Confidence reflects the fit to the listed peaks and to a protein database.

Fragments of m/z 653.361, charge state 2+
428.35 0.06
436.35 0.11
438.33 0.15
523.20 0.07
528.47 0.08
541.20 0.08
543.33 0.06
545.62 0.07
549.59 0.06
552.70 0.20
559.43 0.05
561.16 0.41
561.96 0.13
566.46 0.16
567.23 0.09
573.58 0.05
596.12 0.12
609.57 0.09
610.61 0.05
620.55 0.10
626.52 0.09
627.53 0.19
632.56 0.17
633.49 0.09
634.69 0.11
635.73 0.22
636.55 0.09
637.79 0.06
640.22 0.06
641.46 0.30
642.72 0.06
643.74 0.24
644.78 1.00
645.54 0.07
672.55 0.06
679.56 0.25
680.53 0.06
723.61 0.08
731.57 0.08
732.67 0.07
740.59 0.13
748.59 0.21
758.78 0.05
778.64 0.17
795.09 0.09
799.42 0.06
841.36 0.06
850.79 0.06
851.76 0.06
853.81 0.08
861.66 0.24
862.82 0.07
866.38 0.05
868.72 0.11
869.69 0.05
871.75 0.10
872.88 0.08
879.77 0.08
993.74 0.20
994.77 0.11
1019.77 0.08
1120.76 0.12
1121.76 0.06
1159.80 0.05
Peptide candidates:
#1 ALQNTVLQTW(kyn)K	85%
PTMs: oxidation to kynurenine on W10; Chemical formula: C58H96N16O18; Calculated monoisotopic mass: 1304.7089 Da; Explained intensity: 41%; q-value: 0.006; Protein: Fructose-bisphosphate aldolase (SELMODRAFT_227983, D8RHD1); Species: Selaginella moellendorffii; Measured neutral mass: 1304.707 Da; Stretches of unproven order: A1-Q3, T9-W10
Labelled peaks:
438.33 y3
528.47 b5
566.46 y4
627.53 b6
644.78 p-H2O 2+
679.56 y5
680.53 y5 iso1
723.61 b7-NH3
740.59 b7
778.64 y6
850.79 b8-H2O
861.66 y7-H2O
862.82 y7-H2O iso1
868.72 b8
869.69 b8 iso1
879.77 y7
993.74 y8
994.77 y8 iso1
1159.80 b10

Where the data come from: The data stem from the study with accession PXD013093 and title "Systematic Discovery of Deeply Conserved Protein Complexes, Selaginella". Sampled organism(s): Selaginella moellendorffii. Conditions of this sample: run type: fraction series; material: green tissue; extract: native protein extract, size exclusion chromatography; fraction: SEC fraction 20. The proteins were cleaved with trypsin. Tandem mass spectra were obtained on Orbitrap Fusion Lumos. Fragments were measured at unit resolution, so match them within 0.5 m/z.